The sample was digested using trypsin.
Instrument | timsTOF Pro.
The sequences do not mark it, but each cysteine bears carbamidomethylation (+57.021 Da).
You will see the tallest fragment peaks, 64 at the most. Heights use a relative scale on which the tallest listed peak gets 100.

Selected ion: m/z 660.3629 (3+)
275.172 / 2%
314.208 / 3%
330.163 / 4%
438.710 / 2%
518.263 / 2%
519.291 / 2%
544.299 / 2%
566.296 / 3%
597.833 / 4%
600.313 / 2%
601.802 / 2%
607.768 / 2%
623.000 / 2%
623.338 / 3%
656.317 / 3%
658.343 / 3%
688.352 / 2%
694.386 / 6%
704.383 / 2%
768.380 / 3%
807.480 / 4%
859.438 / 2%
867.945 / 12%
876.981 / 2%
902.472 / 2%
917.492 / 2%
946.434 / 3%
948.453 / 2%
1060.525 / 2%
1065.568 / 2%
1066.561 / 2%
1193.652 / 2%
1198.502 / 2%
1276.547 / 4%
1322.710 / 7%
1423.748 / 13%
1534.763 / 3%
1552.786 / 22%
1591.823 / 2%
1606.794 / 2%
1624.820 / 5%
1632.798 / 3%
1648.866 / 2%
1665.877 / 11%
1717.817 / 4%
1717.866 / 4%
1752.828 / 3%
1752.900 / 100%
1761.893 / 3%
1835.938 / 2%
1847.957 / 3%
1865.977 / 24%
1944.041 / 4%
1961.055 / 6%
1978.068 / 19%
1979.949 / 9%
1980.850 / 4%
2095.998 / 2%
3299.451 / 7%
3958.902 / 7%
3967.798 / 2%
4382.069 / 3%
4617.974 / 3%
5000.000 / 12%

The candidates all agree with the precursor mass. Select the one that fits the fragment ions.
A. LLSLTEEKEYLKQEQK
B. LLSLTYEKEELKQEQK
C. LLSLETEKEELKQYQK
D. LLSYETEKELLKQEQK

C: LLSLETEKEELKQYQK.

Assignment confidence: 99%
Identified fragments: 1752.900 y14+, 1865.977 y15+, 1552.786 y12+, 1423.748 y11+, 867.945 y14-H2O++, 1665.877 y13+, 1322.710 y10+, 694.386 y5+, 807.480 y6+, 314.208 b3+, 566.296 y4+, 768.380 y12-NH3++, 1534.763 y12-H2O+, 1847.957 y15-H2O+, 1648.866 y13-NH3+, 275.172 y2+, 1065.568 y8+, 1193.652 y9+